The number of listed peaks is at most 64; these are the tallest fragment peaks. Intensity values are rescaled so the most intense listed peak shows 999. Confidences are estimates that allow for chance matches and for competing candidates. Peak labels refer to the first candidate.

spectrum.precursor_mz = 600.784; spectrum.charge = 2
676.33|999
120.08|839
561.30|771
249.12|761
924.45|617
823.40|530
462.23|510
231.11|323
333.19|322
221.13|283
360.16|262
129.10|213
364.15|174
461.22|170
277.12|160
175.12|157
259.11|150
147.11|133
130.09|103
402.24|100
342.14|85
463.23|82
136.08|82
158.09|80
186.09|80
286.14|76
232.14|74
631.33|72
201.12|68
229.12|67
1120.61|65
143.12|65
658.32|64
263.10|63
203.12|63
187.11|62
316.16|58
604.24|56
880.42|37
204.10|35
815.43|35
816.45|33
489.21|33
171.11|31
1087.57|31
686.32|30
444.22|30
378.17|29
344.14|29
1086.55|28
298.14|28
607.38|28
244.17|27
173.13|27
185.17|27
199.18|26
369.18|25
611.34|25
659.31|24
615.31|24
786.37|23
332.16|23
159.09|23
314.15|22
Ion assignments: imm(F) = 120.08; y_1-17 = 158.09; y_1 = 175.12; int VE-28 = 201.12; int VE = 229.12; y_2 = 232.14; a_2 = 249.12; b_2-18 = 259.11; int FD = 263.10; b_2 = 277.12; y_3-17 = 316.16; y_3 = 333.19; int DVE = 344.14; b_3-18 = 360.16; int TFD = 364.15; b_3 = 378.17; y_4-18 = 444.22; y_4 = 462.23; y_5 = 561.30; y_6-18 = 658.32; y_6 = 676.33; y_7 = 823.40; y_8 = 924.45
Hits:
1. EFTFDVETGR [confident]
Mods: none | Formula: C53H77N13O19 | Theoretical neutral mass: 1199.5459 Da | Explained intensity: 71% | Bond coverage: 8 of 9 | Measured neutral mass: 1199.553 Da | Order not fixed by the main ion series: E1-F2

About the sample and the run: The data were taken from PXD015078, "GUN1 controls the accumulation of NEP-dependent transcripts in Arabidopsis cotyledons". Derived from Arabidopsis thaliana. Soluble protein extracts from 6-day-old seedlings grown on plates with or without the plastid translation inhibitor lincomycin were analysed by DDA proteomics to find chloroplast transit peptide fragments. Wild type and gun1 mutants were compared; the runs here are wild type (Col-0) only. Sample conditions: strain: Col-0; genotype: wild type; material: seedlings (cotyledons); treatment: lincomycin; time: 6 days after sowing; extract: soluble protein fraction. The protease used was trypsin. The peptides were measured on Q Exactive.